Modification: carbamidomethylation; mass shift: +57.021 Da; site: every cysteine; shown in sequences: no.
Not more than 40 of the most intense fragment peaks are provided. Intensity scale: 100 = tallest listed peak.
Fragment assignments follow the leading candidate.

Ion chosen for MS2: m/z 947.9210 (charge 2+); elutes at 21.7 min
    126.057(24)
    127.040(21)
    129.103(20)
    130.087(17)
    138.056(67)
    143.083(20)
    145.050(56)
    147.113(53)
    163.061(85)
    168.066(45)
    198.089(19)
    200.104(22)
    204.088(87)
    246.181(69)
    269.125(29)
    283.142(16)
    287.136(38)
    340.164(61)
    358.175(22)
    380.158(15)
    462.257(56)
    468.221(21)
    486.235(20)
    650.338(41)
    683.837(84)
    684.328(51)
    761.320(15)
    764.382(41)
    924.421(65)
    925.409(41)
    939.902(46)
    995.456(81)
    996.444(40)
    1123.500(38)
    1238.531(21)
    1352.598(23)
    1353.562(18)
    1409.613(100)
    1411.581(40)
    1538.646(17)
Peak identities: y1-H2O at 129.103, y1-NH3 at 130.087, b2 at 143.083, y1 at 147.113, b3 at 200.104, y2 at 246.181, b4-H2O at 269.125, b4 at 287.136, b5-H2O at 340.164, b5 at 358.175, y4 at 462.257, b6-H2O at 468.221, b6 at 486.235, y6 at 650.338, y7 at 764.382, y8 at 924.421, y9 at 995.456, y10 at 1123.500, y11 at 1238.531, y12 at 1352.598, y13 at 1409.613
Assignment: AAGSAQGNN(deam)QACNSTSEVK
Match confidence: 0.80
Could also be: AAGSAQGNNQ(deam)ACNSTSEVK (prob. 0.10)
Positional isomers that this scan does not fully resolve.
From protein: Cingulin-like protein 1 (CGNL1, Q0VF96)
Position in protein: 592-610
Species: Homo sapiens

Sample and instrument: Organism of origin: Homo sapiens. Sample details: method: Q Exactive, LC-MS/MS. Protease for the digest: trypsin. Fragmentation by HCD.